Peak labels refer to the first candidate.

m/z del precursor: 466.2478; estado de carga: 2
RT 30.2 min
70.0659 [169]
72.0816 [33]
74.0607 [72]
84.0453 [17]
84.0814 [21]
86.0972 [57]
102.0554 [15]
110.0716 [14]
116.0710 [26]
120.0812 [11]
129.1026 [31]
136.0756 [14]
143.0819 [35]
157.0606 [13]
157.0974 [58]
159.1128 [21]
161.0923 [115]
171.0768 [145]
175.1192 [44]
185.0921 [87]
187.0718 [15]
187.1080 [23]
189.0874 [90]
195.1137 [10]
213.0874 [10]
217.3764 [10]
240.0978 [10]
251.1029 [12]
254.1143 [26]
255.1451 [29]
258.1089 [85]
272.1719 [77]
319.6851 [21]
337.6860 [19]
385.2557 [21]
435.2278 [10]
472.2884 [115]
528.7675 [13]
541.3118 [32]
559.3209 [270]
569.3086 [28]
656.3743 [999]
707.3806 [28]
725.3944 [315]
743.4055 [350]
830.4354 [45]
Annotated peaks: 175.1192 = y1 +R | 272.1719 = y2 +P | 385.2557 = y3 +I | 472.2884 = y4 +S | 559.3209 = y5 +S | 656.3743 = y6 +P | 743.4055 = y7 +S | 830.4354 = y8 +S | 189.0874 = b2 +TS | 255.1451 = y2-17 | 541.3118 = y5-18 | 319.6851 = y6-18^2 | 725.3944 = y7-18 | 171.0768 = b2-18 | 258.1089 = b3-18 | 74.0607 = a1 | 161.0923 = a2 | 157.0974 = int. SP-28 | 185.0921 = int. SP | 70.0659 = P immonium | 86.0972 = L/I immonium
Call: TSSPSSIPR
Confidence: confident, 99%
Modified residues: none
Precursor mass error: +4.3 ppm
Explained intensity: 87%
Bond coverage: 8 of 8
From protein: Fibrinogen silencer-binding protein (FSBP, O95073)
Taxon: Homo sapiens
Precursor neutral mass: 930.481 Da
Residues the ladder does not order: none

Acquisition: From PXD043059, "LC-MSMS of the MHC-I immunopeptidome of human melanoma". Taxon: Homo sapiens. Recorded for this sample: extract: MHC class I immunoprecipitated peptides. The samples were not digested with a protease. Instrument of acquisition: orbitrap.